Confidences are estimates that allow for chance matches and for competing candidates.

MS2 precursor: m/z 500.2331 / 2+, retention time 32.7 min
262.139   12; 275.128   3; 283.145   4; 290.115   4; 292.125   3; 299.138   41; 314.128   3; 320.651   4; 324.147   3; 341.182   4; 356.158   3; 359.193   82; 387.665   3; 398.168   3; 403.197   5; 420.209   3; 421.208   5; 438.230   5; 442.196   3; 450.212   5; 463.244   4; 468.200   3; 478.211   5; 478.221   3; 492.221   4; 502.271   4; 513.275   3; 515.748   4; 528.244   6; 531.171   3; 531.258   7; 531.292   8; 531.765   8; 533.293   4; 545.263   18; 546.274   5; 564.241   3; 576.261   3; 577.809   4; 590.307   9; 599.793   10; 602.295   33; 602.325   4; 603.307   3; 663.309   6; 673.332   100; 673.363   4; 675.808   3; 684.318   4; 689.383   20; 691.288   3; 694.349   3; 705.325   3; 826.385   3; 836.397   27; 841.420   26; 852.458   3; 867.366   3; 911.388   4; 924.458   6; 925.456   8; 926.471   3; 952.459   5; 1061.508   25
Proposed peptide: YYAGWPDK, confident, 99%
Modifications: none | Monoisotopic mass: 998.4498 Da | Mass error: +1.9 ppm | Bond coverage: 5 of 7 | Residues whose order the peaks leave open: G4-W5, D7-K8
Peak identities:
y2+ 262.139
a2+ 299.138
y3-H2O+ 341.182
y3+ 359.193
b3+ 398.168
internal YAGW 478.211
y4-NH3+ 528.244
y5+ 602.295
y6+ 673.332
y7+ 836.397

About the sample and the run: The sample material stems from Adineta vaga. Experimental condition: material: whole animal soluble protein extract. Cleaved with trypsin. The peptides were measured on timsTOF Pro.